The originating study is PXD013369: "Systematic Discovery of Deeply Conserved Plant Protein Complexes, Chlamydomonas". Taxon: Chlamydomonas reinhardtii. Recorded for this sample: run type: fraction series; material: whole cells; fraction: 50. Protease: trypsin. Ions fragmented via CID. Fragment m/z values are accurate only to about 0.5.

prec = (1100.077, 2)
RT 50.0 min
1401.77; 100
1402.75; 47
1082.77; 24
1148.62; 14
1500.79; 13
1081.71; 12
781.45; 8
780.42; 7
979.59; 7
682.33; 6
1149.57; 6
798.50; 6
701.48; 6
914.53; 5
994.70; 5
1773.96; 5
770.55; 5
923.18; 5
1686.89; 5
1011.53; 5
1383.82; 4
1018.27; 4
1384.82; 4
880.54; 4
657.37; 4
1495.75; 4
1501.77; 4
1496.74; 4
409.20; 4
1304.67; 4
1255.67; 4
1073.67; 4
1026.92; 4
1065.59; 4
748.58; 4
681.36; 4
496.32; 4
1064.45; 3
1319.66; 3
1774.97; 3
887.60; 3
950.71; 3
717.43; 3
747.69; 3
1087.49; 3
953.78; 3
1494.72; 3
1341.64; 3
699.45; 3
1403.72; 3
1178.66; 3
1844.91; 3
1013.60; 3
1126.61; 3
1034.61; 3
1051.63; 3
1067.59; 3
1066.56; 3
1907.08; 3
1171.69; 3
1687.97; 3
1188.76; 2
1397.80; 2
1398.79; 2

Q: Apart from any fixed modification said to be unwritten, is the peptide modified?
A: Modifications to report: none.

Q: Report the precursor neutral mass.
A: Take the m/z, subtract 1.00728, multiply what remains by 2, and you get 2198.139 Da.

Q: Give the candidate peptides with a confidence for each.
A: QLLASGEVPGVHMYTLNLEK
Estimated probability: 0.99
Lower-ranked matches: none close

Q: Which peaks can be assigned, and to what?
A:
- b4-NH3, 409.20
- b5-NH3, 496.32
- b7-H2O, 681.36
- b7-NH3, 682.33
- y12++, 701.48
- y6, 717.43
- a8, 770.55
- b8-H2O, 780.42
- b8-NH3, 781.45
- b8, 798.50
- y7, 880.54
- y16++, 887.60
- y17++, 923.18
- y18++, 979.59
- y8, 1011.53
- b11-NH3, 1034.61
- b11, 1051.63
- y9, 1148.62
- y9 13C, 1149.57
- b12-NH3, 1171.69
- b12, 1188.76
- y11, 1304.67
- b13, 1319.66
- y12-H2O, 1383.82
- y12, 1401.77
- y12 13C, 1402.75
- y13, 1500.79
- y13 13C, 1501.77
- y15, 1686.89
- y15 13C, 1687.97
- y16, 1773.96
- y16 13C, 1774.97
- y17, 1844.91
- b18-NH3, 1907.08

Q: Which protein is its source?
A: methylenetetrahydrofolate reductase (NADH) (CHLRE_10g433600v5, A0A2K3DA10), residues 273 to 292.

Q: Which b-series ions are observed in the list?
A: b8, b11, b12 and b13.

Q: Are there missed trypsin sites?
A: The peptide contains none.